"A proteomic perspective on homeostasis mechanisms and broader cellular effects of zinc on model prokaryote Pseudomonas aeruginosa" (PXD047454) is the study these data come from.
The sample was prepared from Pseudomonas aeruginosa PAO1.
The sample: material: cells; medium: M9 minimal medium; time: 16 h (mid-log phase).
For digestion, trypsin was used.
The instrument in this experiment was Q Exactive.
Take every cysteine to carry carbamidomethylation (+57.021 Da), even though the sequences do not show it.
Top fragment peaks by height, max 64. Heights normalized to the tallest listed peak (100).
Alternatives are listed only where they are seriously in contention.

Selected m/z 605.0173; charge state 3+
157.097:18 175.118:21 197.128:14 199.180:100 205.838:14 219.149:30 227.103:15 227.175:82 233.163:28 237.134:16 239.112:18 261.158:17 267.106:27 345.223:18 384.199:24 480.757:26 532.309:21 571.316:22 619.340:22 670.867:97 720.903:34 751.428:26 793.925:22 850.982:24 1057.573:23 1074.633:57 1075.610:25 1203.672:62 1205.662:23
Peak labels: a2 (199.18), b2 (227.18), internal-LF-CO (233.16), internal-VH (237.13), internal-HE-CO (239.11), internal-LF (261.16), internal-HE (267.11), internal-FVH (384.20), y5 (619.34), y11 2+ (670.87), y13 2+ (793.93), y9 (1074.63), y10 (1203.67)
Top candidate: ILFVHESVLRPFLDK 90%
Modified residues: none; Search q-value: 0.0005; From protein: Probable glyceraldehyde-3-phosphate dehydrogenase (PA2323, Q9I1F5); Neutral mass: 1812.030 Da